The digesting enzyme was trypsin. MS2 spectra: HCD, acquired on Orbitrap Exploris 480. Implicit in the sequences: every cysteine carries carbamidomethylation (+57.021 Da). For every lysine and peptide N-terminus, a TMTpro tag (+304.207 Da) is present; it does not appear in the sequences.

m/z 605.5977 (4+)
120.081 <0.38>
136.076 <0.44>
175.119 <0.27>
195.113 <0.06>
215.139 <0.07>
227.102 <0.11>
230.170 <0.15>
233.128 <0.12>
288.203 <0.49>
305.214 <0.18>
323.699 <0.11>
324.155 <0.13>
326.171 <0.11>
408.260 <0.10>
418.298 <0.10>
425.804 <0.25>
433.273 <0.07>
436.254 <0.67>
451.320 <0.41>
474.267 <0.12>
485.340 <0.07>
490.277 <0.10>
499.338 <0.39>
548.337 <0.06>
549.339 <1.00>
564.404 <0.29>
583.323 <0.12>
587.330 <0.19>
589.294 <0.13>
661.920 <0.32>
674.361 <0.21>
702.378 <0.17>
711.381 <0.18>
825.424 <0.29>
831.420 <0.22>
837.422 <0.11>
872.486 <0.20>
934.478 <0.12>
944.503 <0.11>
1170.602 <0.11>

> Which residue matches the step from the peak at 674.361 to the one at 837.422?
Delta = 163.061; match: tyrosine (Y) (residue mass 163.063).

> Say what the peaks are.
  175.119 y1 +R
  490.277 y4 +PAF
  587.330 y5 +P
  674.361 y6 +S
  837.422 y7 +Y
  934.478 y8 +P
  418.298 b1 +L
  425.804 b2^2 +K
  499.338 b3^2 +F
  661.920 b6^2 +PID
  326.171 internal PID
  120.081 imm F
  136.076 imm Y
  305.214 cleaved tag

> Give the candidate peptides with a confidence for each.
LKFPIDYPYSPPAFR
Confidence in the match: 99%
Next best: none
Another precursor seems to contribute: MLPPEIELDADLR/3 at m/z 606.00, with y2 288.203, y4 474.267, b2 549.339, y5 589.294, y6 702.378, y7 831.420, b5 872.486, y8 944.503, y10 1170.602